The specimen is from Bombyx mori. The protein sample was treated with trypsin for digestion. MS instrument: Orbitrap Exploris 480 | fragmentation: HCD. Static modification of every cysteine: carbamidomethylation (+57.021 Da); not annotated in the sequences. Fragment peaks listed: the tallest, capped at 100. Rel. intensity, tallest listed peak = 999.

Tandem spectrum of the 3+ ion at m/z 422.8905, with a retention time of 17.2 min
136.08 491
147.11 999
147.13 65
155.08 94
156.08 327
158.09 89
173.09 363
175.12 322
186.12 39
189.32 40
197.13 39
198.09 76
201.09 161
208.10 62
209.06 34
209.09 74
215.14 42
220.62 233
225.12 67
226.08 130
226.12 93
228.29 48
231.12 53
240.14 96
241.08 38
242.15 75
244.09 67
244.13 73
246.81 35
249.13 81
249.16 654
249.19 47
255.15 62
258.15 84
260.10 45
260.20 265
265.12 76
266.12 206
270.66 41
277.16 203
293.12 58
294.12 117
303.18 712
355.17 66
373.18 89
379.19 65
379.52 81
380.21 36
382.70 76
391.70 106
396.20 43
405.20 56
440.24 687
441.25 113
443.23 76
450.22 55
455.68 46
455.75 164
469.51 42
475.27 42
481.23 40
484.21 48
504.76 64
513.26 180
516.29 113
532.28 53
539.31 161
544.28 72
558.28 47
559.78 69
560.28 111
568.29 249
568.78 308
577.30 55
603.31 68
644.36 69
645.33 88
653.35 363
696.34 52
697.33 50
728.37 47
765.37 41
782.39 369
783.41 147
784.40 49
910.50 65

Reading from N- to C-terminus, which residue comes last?
Residue: arginine (R).

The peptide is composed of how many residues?
11 residues.

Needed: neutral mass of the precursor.
First m/z − 1.00728, then × 3: 1265.650 Da.

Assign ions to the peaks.
- 175.12: y1
- 303.18: y3
- 440.24: y4
- 220.62: y4(2+)
- 539.31: y5
- 653.35: y6
- 782.39: y7
- 391.70: y7(2+)
- 910.50: y8
- 455.75: y8(2+)
- 513.26: y9(2+)
- 577.30: y10(2+)
- 242.15: b2
- 158.09: y1-NH3
- 765.37: y7-NH3
- 382.70: y7-H2O(2+)
- 504.76: y9-NH3(2+)
- 568.29: y10-H2O(2+)
- 568.78: y10-NH3(2+)
- 225.12: b2-NH3
- 405.20: b7-H2O(2+)

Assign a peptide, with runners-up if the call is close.
LQDKENVHGAR, 99%

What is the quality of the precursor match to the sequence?
The expected m/z is 422.8898, making the error +1.6 ppm.